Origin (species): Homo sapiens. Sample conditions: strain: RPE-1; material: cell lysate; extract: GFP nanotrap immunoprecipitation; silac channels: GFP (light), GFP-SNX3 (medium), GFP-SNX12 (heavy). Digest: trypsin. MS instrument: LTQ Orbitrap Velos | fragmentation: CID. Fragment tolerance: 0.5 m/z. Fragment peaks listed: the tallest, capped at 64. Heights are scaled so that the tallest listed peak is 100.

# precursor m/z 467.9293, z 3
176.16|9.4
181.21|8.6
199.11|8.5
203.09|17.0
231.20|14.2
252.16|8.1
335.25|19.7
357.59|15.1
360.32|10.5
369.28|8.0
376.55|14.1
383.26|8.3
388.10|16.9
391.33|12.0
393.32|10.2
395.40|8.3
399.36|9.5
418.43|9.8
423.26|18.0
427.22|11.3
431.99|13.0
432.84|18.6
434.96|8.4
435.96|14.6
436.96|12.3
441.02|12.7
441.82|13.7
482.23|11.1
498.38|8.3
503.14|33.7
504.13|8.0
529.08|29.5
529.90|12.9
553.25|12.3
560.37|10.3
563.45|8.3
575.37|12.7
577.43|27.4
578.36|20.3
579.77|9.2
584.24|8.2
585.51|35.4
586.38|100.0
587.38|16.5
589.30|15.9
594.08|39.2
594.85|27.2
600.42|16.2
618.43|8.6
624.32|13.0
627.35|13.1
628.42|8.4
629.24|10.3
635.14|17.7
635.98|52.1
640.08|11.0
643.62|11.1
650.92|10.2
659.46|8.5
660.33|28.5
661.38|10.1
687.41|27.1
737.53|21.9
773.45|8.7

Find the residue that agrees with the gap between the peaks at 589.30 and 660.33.
Spacing 71.03 -> alanine (A), residue mass 71.04.

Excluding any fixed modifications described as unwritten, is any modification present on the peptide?
Yes. Modification entry: a SILAC label on K10 and a heavy SILAC label on R11.

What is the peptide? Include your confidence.
MVNHFIAEFK(+4.03)R(+6.02)
Chance of being right: 0.99

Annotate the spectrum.
181.21 [y1] | 589.30 [y4] | 660.33 [y5] | 773.45 [y6] | 586.38 [y9^2+] | 635.98 [y10^2+] | 482.23 [b4] | 629.24 [b5] | 203.09 [a2] | 661.38 [y5 isotope]

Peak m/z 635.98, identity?
m/z: 635.98 | Ion: y10^2+ | Description: the last 10 residues (VNHFIAEFKR), charge 2+